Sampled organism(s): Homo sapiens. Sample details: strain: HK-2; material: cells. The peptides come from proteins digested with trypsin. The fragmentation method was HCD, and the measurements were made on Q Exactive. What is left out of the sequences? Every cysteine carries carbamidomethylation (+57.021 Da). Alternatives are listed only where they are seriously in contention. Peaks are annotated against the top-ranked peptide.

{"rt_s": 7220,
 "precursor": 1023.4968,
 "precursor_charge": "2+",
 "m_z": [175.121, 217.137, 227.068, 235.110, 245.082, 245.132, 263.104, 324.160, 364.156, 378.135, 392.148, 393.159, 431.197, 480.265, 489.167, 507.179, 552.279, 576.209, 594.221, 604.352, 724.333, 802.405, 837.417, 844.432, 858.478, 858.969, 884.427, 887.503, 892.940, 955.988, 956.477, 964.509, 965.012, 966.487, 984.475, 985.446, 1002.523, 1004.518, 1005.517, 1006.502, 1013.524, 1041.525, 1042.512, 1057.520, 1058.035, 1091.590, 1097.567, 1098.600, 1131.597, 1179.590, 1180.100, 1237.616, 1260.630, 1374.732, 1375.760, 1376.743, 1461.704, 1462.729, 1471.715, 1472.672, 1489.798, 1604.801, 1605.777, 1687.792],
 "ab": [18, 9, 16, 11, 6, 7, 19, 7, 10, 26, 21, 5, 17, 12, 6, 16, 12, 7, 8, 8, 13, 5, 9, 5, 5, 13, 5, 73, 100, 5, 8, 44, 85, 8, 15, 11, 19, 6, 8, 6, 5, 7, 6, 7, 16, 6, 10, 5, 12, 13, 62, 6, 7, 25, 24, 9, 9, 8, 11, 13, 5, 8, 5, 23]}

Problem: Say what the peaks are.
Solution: 175.12 is y1 | 552.28 is y4 | 724.33 is y6 | 837.42 is y7 | 984.48 is y8 | 1097.57 is y9 | 1260.63 is y10 | 1461.70 is y12 | 1687.79 is y14 | 892.94 is y15++ | 966.49 is y8-H2O | 884.43 is y15-NH3++

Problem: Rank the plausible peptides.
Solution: GGFPPESNYLFLGDYVDR, probability 99%

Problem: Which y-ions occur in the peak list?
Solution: y1, y4, y6, y7, y8, y9, y10, y12, y14 and y15.

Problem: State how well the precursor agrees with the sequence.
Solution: The mass error is +12.7 ppm, as the calculated m/z is 1023.4838.

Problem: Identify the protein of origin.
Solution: Serine/threonine-protein phosphatase PP1-alpha catalytic subunit (PPP1CA, P62136), residues 79 to 96; it is shared, with other genes numbering 1.

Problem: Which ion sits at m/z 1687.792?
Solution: That peak, m/z 1687.792, is y14: the last 14 residues (PESNYLFLGDYVDR), charge 1+.